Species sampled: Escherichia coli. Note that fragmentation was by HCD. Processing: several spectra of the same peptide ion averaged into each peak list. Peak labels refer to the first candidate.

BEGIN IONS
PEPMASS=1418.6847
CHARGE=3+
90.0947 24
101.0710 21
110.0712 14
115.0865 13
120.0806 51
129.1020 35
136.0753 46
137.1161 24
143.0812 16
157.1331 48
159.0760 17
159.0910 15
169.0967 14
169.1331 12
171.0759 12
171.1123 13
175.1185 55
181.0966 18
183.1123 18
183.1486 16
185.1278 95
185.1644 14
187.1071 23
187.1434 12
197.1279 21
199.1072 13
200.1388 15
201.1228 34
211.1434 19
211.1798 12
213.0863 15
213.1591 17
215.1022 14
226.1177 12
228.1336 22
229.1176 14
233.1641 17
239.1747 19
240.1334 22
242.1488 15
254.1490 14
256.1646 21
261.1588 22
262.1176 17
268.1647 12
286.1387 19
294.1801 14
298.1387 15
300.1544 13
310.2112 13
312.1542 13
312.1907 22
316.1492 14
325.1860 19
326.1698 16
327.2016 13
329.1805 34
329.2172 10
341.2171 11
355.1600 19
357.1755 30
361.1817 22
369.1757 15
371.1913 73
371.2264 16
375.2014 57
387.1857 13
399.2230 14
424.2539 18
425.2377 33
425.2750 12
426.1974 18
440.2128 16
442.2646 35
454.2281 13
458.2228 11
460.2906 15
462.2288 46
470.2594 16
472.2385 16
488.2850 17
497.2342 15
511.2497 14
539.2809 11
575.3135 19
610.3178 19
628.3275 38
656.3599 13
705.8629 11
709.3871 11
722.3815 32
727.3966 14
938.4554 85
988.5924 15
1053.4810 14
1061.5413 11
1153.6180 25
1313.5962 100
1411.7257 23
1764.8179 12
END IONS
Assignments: 1313.5962 -> y11; 185.1278 -> b2; 938.4554 -> y8; 371.1913 -> b4; 175.1185 -> y1; 120.0806 -> imm(F); 157.1331 -> a2; 136.0753 -> imm(Y); 462.2288 -> y4; 628.3275 -> b7; 442.2646 -> a5; 722.3815 -> y6; 357.1755 -> internal-AADV; 312.1907 -> internal-PTL; 361.1817 -> y3; 256.1646 -> b3; 575.3135 -> y5; 610.3178 -> b7-H2O; 286.1387 -> internal-ADV; 181.0966 -> y3++; 470.2594 -> b5; 298.1387 -> internal-DVT-H2O; 727.3966 -> b8; 316.1492 -> internal-DVT; 294.1801 -> internal-PTL-H2O; 1053.4810 -> y9; 254.1490 -> internal-GVP; 300.1544 -> internal-ADL; 387.1857 -> internal-ADVT; 425.2750 -> internal-PTLL; 709.3871 -> b8-H2O
Best candidate: LAADVTGVPTLLVARTDADAADLITSDC[Carbamidomethyl]DPYDSEFITGER
ID confidence: probable, 90%
Mods: carbamidomethylation on C28
Calculated mass: 4253.0322 Da
Bonds covered: 14 of 39
Protein: Isocitrate lyase (aceA, P0A9G6)
Protein's organism: Escherichia coli
Order not shown by the fragments: L1-A2, T6-G7, P9-D29, P30-Y31, S33-E34, G38-E39